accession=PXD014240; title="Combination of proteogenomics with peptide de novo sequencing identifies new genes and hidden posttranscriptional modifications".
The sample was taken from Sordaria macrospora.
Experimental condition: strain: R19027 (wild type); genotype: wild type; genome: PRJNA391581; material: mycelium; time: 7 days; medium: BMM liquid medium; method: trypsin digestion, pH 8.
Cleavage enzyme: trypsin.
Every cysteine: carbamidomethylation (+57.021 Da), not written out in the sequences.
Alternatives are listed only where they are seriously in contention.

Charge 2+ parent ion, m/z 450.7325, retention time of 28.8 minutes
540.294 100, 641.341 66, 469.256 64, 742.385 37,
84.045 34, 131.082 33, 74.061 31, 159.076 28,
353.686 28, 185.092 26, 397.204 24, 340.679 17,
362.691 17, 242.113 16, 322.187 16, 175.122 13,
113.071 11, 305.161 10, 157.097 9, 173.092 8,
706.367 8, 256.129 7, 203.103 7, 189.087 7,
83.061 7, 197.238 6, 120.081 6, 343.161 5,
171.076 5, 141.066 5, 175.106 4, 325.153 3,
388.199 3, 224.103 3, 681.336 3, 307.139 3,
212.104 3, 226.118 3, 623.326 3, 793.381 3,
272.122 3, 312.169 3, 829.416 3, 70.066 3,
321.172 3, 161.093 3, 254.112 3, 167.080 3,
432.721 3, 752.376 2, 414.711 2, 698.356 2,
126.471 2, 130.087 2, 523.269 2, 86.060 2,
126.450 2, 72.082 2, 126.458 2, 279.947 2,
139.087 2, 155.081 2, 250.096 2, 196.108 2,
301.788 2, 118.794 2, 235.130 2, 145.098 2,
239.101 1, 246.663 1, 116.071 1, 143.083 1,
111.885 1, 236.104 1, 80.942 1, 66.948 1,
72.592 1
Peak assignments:
175.122: y1+
322.187: y2+
469.256: y3+
540.294: y4+
641.341: y5+
321.172: y5++
742.385: y6+
829.416: y7+
159.076: b2+
305.161: y2-NH3+
523.269: y4-NH3+
623.326: y5-H2O+
312.169: y5-H2O++
362.691: y6-H2O++
141.066: b2-H2O+
242.113: b3-H2O+
343.161: b4-H2O+
131.082: a2+
145.098: int TA-CO
155.081: int TA-H2O
161.093: int ST-CO
171.076: int ST-H2O
173.092: int TA
175.106: int TT-CO
185.092: int TT-H2O
189.087: int ST
203.103: int TT
74.061: T immonium
120.081: F immonium
Best match: ASTTAFFR
Confidence: 99%
Molecular formula: C41H61N11O12
Calculated mass: 899.4501 Da
Mass error: +0.4 ppm
Backbone bonds with an ion: 7 of 7
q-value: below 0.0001
Protein: alpha-glucosidase (SMACR_08406, A0A8S8ZKS2)
Protein's organism: Sordaria macrospora
Measured neutral mass: 899.450 Da
Stretches of unproven order: none